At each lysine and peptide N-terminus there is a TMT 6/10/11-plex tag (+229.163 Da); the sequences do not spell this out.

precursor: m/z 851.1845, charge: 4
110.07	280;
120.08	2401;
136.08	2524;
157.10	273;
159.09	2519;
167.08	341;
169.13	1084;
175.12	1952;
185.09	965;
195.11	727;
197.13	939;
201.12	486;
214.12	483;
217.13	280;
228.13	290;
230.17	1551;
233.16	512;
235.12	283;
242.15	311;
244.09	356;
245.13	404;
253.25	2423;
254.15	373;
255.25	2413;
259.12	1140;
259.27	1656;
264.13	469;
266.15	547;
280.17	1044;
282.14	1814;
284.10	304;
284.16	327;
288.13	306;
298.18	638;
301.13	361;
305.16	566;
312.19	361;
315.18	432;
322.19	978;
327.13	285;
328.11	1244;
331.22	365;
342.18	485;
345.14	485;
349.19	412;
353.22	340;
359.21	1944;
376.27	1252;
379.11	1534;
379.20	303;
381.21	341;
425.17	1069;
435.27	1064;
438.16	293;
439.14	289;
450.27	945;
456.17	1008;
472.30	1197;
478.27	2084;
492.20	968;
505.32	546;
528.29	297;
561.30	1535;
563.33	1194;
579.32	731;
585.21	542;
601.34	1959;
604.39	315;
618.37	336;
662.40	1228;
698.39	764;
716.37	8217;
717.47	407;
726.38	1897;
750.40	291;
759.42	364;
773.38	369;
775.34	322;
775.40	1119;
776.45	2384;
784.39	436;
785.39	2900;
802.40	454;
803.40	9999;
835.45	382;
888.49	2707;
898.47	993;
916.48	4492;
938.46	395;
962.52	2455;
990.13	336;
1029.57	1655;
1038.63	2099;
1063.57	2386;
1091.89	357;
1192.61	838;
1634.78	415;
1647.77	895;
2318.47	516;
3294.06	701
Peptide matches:
#1 ELEDSIIPPSPVTFPDDQETWNVQLFR: 99%
Theoretical neutral mass: 3400.7030 Da; Precursor mass error: +1.7 ppm; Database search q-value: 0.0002; Protein: Phospholipase D (KIW84_077038, A0A9D5A072); Protein's organism: Pisum sativum; Observed mass: 3400.709 Da; Residues the ladder does not order: P8-F14, P15-Q18
Peak labels: y1 = 175.12, y2 = 322.19, y3 = 435.27, y4 = 563.33, y5 = 662.40, y6 = 776.45, y7 = 962.52, y8 = 1063.57, y9 = 1192.61, y13 = 1647.77, b1 = 359.21, b2 = 472.30, b3 = 601.34, b4 = 716.37, b5 = 803.40, b6 = 916.48, b7 = 1029.57, y2-NH3 = 305.16, y6-NH3 = 759.42, b5-H2O = 785.39, b6-H2O = 898.47, a1 = 331.22, a5 = 775.40, a6 = 888.49, int PS-CO = 157.10, int PS-H2O = 167.08, int PV-CO = 169.13, int PS = 185.09, int PP = 195.11, int PV = 197.13, int SI = 201.12, int NV = 214.12, int FP-CO = 217.13, int VQ = 228.13, int QL = 242.15, int DQ = 244.09, int FP = 245.13, int PPS-H2O = 264.13, int SPV-H2O = 266.15, int PVT-H2O = 280.17, int PPS = 282.14, int SPV = 284.16, int TW = 288.13, int PVT = 298.18, int WN = 301.13, int PDD = 328.11, int NVQ = 342.18, int PPSP = 379.20, int PSPV = 381.21, int PDDQ = 456.17, int PPSPV = 478.27, int PPSPVT = 579.32, int PDDQE = 585.21, imm F = 120.08, imm W = 159.09, whole tag = 230.17

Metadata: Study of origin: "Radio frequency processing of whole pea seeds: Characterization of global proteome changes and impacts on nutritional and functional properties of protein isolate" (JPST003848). organism=Lathyrus oleraceus subsp. oleraceus. Experimental condition: material: seed protein isolate. The enzyme used for digestion was trypsin. Data acquired on Q Exactive.